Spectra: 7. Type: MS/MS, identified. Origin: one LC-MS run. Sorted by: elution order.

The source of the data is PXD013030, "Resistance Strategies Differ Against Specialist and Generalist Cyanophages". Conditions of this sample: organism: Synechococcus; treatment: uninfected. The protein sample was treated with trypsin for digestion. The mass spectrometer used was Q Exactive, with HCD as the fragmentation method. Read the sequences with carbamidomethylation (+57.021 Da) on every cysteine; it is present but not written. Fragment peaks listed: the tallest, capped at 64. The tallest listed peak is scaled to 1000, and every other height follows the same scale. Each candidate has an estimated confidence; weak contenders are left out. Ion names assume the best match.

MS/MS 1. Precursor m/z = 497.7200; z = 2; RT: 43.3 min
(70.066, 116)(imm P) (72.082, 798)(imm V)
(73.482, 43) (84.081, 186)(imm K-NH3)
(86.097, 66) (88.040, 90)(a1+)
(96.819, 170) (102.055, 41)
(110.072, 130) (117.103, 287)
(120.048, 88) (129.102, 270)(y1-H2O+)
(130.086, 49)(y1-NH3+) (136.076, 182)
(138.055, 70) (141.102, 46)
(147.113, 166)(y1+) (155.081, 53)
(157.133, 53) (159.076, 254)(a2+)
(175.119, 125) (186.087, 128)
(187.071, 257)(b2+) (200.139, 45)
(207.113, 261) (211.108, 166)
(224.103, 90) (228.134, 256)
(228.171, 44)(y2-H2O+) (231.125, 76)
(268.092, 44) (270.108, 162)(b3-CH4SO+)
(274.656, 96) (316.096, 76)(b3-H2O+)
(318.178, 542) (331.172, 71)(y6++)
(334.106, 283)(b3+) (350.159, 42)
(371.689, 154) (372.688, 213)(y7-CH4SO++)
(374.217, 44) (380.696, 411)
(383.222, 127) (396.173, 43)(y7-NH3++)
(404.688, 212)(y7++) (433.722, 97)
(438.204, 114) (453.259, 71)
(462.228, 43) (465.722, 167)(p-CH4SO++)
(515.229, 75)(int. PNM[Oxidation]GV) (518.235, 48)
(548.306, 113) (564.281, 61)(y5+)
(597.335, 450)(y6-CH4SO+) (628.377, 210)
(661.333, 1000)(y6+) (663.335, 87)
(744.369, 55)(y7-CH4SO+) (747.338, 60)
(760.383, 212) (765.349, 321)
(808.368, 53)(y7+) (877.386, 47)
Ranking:
* DAM[Oxidation]PNM[Oxidation]GVK (confidence 0.99)
Chemical formula: C39H67N11O15S2
Monoisotopic mass: 993.4260 Da
Error: -0.5 ppm
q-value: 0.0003

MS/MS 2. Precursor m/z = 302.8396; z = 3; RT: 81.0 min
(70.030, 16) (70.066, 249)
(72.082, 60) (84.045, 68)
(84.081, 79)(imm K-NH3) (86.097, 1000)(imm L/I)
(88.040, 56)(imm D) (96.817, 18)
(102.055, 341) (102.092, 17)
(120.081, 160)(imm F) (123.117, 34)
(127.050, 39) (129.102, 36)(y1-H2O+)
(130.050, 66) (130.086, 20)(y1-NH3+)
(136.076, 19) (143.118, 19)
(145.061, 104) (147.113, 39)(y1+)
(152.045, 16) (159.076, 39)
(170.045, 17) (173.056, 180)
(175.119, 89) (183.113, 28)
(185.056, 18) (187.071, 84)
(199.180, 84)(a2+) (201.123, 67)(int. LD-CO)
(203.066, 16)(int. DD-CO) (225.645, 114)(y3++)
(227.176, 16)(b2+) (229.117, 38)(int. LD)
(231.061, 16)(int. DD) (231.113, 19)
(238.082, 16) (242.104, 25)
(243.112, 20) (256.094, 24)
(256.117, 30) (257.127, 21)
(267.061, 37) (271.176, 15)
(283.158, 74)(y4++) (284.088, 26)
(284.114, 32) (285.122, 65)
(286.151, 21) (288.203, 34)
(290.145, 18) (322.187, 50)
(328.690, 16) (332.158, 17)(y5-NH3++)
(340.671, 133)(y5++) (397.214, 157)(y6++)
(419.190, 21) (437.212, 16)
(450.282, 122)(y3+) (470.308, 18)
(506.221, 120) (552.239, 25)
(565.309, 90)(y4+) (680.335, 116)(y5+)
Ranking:
* LLDDFRK (confidence 0.99)
Chemical formula: C41H67N11O12
Monoisotopic mass: 905.4971 Da
Error: -0.1 ppm
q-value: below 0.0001

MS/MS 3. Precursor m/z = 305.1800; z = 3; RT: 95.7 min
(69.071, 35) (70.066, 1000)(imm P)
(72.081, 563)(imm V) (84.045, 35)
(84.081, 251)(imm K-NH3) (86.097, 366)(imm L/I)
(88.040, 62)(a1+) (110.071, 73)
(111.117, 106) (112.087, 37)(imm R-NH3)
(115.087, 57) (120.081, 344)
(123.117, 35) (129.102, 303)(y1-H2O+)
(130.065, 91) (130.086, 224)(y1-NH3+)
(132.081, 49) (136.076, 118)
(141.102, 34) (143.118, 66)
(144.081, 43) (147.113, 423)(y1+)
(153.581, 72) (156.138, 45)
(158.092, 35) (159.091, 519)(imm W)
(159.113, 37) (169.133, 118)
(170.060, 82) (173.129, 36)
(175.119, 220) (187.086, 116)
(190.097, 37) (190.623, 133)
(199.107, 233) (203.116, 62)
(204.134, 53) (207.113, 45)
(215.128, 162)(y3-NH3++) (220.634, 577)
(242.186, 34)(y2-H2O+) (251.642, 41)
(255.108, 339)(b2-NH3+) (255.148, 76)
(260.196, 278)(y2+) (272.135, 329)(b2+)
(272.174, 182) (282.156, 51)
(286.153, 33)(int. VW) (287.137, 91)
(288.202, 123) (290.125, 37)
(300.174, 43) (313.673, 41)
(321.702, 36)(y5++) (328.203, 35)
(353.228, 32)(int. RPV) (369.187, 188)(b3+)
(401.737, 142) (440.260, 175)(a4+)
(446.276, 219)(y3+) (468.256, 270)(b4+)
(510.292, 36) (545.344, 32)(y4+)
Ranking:
* DRPVWLK (confidence 0.99)
Chemical formula: C43H68N12O10
Monoisotopic mass: 912.5181 Da
Error: +0.0 ppm
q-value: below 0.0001

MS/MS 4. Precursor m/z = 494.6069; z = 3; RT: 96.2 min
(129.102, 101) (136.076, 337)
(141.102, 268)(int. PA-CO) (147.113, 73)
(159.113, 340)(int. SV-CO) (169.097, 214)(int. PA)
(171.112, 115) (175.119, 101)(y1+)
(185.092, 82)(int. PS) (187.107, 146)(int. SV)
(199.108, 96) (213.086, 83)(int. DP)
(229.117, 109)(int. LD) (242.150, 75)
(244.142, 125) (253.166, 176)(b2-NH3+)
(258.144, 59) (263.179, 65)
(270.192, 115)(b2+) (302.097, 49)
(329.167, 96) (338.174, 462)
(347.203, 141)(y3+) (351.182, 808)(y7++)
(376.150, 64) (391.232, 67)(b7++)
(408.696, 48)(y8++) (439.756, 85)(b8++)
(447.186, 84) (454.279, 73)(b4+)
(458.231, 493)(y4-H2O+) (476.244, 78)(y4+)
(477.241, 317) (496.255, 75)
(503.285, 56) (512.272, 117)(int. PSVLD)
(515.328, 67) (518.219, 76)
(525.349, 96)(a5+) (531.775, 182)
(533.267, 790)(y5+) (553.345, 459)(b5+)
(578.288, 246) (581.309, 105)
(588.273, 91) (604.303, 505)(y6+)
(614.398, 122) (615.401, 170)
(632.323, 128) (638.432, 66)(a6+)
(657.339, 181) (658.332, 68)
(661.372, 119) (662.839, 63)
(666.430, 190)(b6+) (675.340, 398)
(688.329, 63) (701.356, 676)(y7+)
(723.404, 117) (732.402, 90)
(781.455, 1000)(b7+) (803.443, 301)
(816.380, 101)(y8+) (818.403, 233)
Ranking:
* LRPSVLDPAGEATR (confidence 0.99)
Chemical formula: C63H108N20O21
Monoisotopic mass: 1480.7998 Da
Error: -0.6 ppm
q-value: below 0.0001

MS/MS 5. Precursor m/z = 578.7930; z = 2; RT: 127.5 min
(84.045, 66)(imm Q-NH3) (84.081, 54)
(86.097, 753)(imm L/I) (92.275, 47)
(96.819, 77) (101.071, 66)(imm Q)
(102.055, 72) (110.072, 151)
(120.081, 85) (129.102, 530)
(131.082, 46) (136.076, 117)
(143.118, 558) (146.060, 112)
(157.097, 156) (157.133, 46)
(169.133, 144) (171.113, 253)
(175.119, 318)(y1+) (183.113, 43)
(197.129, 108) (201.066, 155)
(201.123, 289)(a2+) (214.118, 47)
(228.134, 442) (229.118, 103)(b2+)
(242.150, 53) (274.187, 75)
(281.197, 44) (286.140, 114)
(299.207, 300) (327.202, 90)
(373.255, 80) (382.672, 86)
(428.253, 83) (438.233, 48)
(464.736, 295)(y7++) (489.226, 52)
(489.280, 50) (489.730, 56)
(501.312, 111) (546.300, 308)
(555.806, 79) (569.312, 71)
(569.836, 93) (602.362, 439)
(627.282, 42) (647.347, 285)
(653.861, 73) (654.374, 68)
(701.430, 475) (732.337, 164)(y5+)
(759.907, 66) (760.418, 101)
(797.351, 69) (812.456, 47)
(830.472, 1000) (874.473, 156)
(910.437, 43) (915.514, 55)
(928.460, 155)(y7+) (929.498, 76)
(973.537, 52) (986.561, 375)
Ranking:
* DLPVQQWDR (confidence 0.85)
Chemical formula: C51H77N15O16
Monoisotopic mass: 1155.5673 Da
Error: +3.6 ppm
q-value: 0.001
Probable co-eluting peptide: GLGVEVTQVVR, 2+, precursor 578.84. Ions: b2+ 171.113, b3+ 228.134, y2+ 274.187, b4+ 327.202, y3+ 373.255, y4+ 501.312, y5+ 602.362, y6+ 701.430, y7+ 830.472, y9+ 986.561

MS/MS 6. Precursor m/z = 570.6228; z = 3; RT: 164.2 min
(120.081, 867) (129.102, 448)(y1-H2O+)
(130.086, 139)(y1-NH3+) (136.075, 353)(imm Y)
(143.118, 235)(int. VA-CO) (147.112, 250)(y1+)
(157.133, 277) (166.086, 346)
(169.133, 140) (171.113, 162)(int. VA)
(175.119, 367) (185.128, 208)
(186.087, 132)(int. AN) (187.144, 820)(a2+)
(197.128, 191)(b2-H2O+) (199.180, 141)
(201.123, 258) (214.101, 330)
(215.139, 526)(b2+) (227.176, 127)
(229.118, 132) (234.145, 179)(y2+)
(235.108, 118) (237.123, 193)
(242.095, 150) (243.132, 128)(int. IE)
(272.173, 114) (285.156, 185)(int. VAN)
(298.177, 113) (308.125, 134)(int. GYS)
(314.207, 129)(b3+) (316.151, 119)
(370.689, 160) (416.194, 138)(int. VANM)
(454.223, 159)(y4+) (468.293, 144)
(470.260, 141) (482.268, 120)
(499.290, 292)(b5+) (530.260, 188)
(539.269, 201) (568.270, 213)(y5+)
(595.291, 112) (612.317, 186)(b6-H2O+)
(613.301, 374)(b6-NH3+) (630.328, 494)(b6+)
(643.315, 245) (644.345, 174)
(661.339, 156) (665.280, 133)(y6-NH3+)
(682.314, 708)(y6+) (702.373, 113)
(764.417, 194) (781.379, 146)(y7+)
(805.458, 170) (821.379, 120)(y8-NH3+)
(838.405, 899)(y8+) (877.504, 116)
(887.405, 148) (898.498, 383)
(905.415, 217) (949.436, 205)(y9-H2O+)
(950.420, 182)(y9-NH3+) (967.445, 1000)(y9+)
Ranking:
* TLVANMIEGVNNGYSK (confidence 0.99)
Chemical formula: C73H120N20O25S
Monoisotopic mass: 1708.8454 Da
Error: +0.7 ppm
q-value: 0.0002

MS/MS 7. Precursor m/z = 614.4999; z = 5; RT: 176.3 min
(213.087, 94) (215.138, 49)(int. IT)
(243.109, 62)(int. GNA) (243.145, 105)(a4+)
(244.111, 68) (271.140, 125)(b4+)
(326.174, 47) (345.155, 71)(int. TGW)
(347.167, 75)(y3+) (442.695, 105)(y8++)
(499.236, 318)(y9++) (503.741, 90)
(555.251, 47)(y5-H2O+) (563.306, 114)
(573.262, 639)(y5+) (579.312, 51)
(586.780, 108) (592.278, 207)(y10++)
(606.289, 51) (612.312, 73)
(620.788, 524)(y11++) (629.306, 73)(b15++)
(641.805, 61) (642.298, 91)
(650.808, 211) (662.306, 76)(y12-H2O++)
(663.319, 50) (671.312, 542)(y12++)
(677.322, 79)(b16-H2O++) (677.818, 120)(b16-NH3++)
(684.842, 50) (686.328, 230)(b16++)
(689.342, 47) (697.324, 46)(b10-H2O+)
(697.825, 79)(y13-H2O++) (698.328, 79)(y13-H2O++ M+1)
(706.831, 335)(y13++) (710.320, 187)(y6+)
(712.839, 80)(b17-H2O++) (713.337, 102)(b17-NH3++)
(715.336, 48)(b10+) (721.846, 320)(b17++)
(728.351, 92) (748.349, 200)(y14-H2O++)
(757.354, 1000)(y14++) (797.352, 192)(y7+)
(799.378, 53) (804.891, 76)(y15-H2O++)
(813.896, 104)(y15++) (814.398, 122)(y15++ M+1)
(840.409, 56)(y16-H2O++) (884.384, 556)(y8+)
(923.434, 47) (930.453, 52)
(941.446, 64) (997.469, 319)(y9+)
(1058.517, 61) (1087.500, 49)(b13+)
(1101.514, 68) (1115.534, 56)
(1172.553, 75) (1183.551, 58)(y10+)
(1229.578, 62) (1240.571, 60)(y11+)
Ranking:
* AAGAGGGTTAKDELGNAITATGWLSSHPEGDR (confidence 0.99)
Chemical formula: C128H202N40O48
Monoisotopic mass: 3067.4595 Da
Error: +1.2 ppm
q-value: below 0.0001